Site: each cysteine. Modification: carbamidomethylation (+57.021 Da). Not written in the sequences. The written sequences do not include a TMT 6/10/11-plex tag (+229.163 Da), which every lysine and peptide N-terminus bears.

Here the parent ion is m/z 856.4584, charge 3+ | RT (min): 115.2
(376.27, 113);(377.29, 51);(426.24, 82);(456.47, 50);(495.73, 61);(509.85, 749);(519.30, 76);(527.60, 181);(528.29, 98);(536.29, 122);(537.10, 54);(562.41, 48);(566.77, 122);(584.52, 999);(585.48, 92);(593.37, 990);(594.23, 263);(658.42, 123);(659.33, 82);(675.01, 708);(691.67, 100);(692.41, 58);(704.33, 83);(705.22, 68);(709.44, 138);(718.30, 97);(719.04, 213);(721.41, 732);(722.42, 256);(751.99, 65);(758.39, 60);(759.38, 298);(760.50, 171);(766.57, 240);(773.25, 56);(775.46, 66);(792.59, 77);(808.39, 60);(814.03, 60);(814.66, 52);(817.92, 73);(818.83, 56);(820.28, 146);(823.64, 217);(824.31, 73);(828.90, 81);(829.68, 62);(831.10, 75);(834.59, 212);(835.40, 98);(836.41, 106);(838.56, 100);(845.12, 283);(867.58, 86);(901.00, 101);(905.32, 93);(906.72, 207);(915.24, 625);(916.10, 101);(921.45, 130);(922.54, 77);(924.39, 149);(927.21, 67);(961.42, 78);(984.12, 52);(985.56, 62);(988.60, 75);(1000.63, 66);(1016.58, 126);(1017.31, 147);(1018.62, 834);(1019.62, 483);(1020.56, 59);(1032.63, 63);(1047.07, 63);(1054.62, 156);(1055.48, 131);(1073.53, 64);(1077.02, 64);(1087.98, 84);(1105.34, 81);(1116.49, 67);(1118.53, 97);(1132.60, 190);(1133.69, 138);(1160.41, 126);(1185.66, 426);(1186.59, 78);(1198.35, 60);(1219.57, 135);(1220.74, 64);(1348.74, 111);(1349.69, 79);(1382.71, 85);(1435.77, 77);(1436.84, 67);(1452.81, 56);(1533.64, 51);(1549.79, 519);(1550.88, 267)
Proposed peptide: ILAMTPESIYSNPSIQGCK
Probability: 99%
Modifications: only the fixed ones
Chemical formula: C107[13C]8H189N25[15N]2O34S2
Error: -0.3 ppm
Matched intensity: 71%
Bonds covered: 14 of 18
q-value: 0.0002
From protein: Outer kinetochore KNL1 complex subunit KNL1 (KNL1, Q8NG31)
Taxon: Homo sapiens
Stretches of unproven order: I1-L2, A3-M4, P6-E7, S8-I9
What each peak is: 376.27: y1 | 456.47: b2 | 509.85: y7++ | 519.30: y2-NH3 | 536.29: y2 | 537.10: y2 13C | 584.52: b9-H2O++ | 593.37: y3 | 594.23: y3 13C | 658.42: b4 | 675.01: b10++ | 709.44: b11-H2O++ | 718.30: b11++ | 721.41: y4 | 722.42: y4 13C | 759.38: b5 | 760.50: b5 13C | 766.57: b12-H2O++ | 775.46: b12++ | 834.59: y5 | 835.40: y5 13C | 838.56: b6-H2O | 867.58: b14++ | 905.32: y14++ | 915.24: b15-H2O++ | 921.45: y6 | 922.54: y6 13C | 985.56: b7 | 1000.63: y7-H2O | 1016.58: b17++ | 1018.62: y7 | 1019.62: y7 13C | 1054.62: b8-H2O | 1055.48: b8-H2O 13C | 1132.60: y8 | 1133.69: y8 13C | 1185.66: b9 | 1186.59: b9 13C | 1219.57: y9 | 1220.74: y9 13C | 1348.74: b10 | 1349.69: b10 13C | 1382.71: y10 | 1435.77: b11 | 1436.84: b11 13C | 1549.79: b12 | 1550.88: b12 13C

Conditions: organism=Homo sapiens. The sample: fraction: 2. Peptides were generated by digestion with trypsin. How were the spectra acquired? On Orbitrap Fusion Lumos, using CID. Low-resolution MS/MS; allow 0.5 m/z on fragment masses.